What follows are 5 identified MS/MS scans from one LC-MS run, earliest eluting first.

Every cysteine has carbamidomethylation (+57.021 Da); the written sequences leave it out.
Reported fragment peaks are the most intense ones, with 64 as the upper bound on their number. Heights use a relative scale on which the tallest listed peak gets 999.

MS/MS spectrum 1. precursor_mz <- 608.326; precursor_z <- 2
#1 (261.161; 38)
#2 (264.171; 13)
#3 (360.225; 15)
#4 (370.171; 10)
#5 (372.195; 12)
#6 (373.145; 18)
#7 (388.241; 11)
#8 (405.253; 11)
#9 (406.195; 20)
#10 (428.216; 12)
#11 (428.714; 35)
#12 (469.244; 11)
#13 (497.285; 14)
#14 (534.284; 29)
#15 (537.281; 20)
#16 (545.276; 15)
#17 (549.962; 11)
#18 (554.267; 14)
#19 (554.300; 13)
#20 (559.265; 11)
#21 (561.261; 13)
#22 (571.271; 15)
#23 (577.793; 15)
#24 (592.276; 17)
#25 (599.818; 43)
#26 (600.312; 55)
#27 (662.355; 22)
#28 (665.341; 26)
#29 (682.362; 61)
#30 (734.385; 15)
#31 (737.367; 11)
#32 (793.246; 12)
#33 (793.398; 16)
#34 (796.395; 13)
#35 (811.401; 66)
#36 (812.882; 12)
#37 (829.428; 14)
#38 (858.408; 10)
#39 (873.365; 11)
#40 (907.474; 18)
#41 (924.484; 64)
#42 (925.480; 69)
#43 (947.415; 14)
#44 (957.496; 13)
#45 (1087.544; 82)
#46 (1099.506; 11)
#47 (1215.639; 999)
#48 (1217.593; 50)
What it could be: {"KYIEQGHVGGK": "secure"}
Modified residues: none | Calculated monoisotopic mass: 1214.6408 Da
Matched peaks:
y3 261.161
a2 264.171
y4 360.225
b3 405.253
internal YIE 406.195
b7²⁺ 428.714
b8-H2O²⁺ 469.244
y5 497.285
b4 534.284
y6-NH3 537.281
y6 554.300
p-NH3²⁺ 599.818
b5 662.355
y7-NH3 665.341
y7 682.362
y8-H2O 793.398
y8 811.401
y9-NH3 907.474
y9 924.484
y9 iso1 925.480
y10 1087.544
p 1215.639

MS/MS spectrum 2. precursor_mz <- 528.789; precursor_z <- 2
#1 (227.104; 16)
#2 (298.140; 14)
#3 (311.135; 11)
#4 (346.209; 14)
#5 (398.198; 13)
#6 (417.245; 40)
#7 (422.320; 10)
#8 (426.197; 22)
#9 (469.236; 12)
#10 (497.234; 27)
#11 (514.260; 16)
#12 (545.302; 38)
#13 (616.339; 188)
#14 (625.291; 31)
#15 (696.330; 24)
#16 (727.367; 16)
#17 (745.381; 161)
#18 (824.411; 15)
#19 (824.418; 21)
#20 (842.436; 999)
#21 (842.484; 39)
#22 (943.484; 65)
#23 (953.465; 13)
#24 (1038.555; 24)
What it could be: {"LTPEAQAQAK": "secure"}
Modified residues: none | Calculated monoisotopic mass: 1055.5611 Da
Matched peaks:
internal PE 227.104
internal PEA 298.140
y3 346.209
y4 417.245
internal PEAQ 426.197
internal PEAQA 497.234
y5 545.302
y6 616.339
internal PEAQAQ 625.291
y7-H2O 727.367
y7 745.381
y8-H2O 824.418
y8 842.436
y9 943.484

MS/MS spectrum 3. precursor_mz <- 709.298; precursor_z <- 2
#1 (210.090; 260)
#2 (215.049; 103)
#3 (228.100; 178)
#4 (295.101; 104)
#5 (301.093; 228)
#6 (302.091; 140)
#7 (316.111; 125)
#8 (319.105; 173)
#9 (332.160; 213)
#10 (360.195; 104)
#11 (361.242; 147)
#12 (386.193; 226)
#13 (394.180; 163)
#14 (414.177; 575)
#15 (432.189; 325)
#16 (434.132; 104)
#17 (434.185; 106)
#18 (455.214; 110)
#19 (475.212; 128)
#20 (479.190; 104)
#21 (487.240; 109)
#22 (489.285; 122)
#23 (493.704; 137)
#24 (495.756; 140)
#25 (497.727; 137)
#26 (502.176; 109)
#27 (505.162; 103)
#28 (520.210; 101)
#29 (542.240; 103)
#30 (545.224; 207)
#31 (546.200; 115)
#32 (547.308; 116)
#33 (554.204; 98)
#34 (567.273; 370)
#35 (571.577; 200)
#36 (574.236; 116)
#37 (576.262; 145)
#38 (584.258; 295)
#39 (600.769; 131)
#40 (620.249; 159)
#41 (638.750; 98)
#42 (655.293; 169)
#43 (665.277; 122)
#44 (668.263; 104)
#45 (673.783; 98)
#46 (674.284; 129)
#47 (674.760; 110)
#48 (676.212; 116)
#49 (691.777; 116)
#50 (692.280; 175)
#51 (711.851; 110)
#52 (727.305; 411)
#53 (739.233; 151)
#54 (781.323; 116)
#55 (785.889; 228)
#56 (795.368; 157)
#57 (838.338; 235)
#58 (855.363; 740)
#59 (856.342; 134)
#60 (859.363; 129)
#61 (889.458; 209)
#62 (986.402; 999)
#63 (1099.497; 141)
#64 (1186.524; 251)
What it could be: {"ACSIMQCTDGFK": "secure"}
Modified residues: only the fixed ones | Calculated monoisotopic mass: 1416.5836 Da
Matched peaks:
b3-H2O 301.093
b3 319.105
internal SIM 332.160
b4-H2O 414.177
b4 432.189
internal CTDG 434.132
y8²⁺ 493.704
b5-H2O 545.224
y5 567.273
y11²⁺ 673.783
y11²⁺ iso1 674.284
y6 727.305
y7-NH3 838.338
y7 855.363
y8 986.402
y9 1099.497
y10 1186.524

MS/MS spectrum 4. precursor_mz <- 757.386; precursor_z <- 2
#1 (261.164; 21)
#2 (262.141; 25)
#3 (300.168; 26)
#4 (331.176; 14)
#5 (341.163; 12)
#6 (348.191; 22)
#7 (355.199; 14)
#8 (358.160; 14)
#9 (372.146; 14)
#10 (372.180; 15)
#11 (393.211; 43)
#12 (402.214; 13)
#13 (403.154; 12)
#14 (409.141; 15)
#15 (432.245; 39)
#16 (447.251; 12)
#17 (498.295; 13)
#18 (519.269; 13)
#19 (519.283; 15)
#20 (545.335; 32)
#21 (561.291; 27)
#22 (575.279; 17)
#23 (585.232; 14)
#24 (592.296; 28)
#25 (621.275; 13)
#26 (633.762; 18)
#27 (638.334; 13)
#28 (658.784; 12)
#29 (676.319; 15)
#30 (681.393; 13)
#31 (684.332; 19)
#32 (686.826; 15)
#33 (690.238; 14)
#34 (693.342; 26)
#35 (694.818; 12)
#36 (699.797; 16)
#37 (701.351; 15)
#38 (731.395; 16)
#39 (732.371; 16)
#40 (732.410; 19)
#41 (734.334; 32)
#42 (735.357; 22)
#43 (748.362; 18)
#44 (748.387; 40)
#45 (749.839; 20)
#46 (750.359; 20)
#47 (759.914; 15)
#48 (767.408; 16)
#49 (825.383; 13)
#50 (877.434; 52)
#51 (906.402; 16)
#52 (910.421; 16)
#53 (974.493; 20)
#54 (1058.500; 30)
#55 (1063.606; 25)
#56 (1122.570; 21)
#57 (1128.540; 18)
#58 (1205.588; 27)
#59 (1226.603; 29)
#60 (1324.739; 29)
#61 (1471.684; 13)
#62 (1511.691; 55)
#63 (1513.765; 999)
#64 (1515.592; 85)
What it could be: {"KTYPMNFLSGIDK": "probable"}
Modified residues: none | Calculated monoisotopic mass: 1512.7647 Da
Matched peaks:
y2 262.141
b3 393.211
y4 432.245
y5 519.283
y10²⁺ 561.291
b12²⁺ 684.332
y12²⁺ 693.342
b6 735.357
p-H2O²⁺ 748.387

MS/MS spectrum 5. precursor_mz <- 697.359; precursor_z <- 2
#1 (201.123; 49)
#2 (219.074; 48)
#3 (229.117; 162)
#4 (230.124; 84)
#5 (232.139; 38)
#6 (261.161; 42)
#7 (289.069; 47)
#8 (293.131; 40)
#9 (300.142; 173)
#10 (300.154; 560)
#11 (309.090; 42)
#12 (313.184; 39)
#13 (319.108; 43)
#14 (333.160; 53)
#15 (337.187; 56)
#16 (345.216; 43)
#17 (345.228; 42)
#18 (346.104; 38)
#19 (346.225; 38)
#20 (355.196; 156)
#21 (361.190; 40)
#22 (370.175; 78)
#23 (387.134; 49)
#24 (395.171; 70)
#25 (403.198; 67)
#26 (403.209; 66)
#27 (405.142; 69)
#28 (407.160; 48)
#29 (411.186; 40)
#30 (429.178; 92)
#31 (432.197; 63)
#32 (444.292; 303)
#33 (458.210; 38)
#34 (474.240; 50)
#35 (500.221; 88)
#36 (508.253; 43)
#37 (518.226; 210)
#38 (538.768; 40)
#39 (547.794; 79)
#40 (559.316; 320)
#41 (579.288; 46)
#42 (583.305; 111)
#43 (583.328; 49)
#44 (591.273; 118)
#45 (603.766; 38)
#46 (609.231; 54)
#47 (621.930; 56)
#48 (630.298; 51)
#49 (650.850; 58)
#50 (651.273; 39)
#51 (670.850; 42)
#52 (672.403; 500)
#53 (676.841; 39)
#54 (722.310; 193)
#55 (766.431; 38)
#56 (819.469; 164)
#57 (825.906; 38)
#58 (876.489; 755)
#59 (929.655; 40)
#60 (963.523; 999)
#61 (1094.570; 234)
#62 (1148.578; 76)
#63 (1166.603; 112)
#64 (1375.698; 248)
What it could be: {"LDAMSGFLDVLGR": "secure"}
Modified residues: none | Calculated monoisotopic mass: 1392.7071 Da
Matched peaks:
a2 201.123
b2 229.117
y2 232.139
internal FL 261.161
b3 300.154
y3 345.228
internal DAMS 405.142
y4 444.292
b5-H2O 500.221
b5 518.226
y10²⁺ 547.794
y5 559.316
y11²⁺ 583.305
y6 672.403
b7 722.310
y7 819.469
y8 876.489
y9 963.523
y10 1094.570
y11-NH3 1148.578

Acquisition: Organism(s): Akkermansia muciniphila ATCC BAA-835. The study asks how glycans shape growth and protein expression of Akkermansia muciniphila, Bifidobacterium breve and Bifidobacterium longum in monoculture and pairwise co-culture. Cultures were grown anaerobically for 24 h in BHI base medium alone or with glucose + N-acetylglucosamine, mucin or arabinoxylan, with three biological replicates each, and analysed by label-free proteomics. The sample: strain: ATCC BAA-835; treatment: monoculture; medium: BHI base medium; material: cell pellet; time: 24 h. enzyme=trypsin. Instrument used: timsTOF Pro.